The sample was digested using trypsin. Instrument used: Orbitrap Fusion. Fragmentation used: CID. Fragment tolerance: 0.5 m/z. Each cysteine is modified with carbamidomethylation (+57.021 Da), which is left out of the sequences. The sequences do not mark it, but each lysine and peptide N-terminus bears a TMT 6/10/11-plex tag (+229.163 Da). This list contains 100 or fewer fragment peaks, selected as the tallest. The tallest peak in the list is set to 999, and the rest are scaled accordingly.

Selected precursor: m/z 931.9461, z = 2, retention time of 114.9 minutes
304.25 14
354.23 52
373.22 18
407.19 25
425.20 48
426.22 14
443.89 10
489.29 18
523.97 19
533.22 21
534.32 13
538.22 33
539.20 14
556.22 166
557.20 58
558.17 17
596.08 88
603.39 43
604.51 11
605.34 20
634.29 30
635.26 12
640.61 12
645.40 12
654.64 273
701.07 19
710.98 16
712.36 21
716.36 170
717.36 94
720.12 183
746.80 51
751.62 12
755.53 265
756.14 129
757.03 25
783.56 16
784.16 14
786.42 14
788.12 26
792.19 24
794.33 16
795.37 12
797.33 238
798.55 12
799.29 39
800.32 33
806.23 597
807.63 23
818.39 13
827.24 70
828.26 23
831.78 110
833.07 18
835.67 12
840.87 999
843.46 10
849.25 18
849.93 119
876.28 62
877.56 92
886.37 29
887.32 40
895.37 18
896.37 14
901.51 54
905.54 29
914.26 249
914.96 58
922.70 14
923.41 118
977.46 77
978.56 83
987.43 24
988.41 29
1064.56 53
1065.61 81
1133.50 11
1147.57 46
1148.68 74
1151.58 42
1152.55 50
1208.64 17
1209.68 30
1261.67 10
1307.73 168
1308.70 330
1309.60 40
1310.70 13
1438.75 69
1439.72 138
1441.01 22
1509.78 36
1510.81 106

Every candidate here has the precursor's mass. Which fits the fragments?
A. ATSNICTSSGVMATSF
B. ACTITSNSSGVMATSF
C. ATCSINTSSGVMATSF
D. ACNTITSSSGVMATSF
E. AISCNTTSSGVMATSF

Select A (ATSNICTSSGVMATSF).

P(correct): 0.99
Marked peaks: 354.23 is y3, 407.19 is y4-H2O, 425.20 is y4, 426.22 is y4 13C, 538.22 is y5-H2O, 539.20 is y5-H2O 13C, 556.22 is y5, 557.20 is y5 13C, 603.39 is b4, 604.51 is b4 13C, 712.36 is y7, 716.36 is b5, 717.36 is b5 13C, 799.29 is y8, 876.28 is b6, 886.37 is y9, 977.46 is b7, 987.43 is y10, 1064.56 is b8, 1147.57 is y11, 1151.58 is b9, 1307.73 is b11, 1438.75 is b12, 1509.78 is b13